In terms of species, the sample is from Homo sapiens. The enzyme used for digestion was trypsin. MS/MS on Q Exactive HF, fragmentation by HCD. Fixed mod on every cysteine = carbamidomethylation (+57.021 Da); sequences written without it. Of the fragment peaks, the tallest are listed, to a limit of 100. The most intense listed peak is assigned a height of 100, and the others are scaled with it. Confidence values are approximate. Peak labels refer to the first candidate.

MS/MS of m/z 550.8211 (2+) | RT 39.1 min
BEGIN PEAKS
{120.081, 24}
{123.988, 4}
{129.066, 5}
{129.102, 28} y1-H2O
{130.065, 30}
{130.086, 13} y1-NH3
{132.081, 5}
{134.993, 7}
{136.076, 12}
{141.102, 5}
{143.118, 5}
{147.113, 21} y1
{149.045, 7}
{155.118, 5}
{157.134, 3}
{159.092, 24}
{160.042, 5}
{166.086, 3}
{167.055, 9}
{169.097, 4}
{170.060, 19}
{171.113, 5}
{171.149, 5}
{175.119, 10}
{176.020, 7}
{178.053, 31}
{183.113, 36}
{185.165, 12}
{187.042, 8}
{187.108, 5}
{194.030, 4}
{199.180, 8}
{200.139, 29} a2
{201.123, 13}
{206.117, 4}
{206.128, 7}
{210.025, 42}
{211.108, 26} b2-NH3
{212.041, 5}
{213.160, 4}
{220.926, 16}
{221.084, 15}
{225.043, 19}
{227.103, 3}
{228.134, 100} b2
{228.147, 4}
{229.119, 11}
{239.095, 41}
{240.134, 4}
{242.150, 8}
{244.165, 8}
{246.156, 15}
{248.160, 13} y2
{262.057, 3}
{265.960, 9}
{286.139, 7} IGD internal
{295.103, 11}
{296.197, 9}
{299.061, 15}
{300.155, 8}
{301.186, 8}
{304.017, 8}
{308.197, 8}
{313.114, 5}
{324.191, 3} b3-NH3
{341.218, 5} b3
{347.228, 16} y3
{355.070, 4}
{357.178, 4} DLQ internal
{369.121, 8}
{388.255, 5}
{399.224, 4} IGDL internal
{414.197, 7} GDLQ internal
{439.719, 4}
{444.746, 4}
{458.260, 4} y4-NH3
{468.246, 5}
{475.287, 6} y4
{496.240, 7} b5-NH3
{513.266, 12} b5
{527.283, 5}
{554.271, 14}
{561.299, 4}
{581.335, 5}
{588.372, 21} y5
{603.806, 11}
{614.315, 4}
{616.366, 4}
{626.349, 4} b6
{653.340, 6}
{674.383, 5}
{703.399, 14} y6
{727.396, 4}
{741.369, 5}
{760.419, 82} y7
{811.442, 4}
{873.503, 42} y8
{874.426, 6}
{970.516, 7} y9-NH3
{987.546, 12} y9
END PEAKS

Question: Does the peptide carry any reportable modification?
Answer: No.

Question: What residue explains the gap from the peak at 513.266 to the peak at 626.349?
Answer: It works out to 113.083, which fits leucine or isoleucine (L/I) (residue mass 113.084).

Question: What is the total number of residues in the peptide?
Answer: Residue count: 10.

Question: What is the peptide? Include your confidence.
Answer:
#1 LNIGDLQVTK [99%]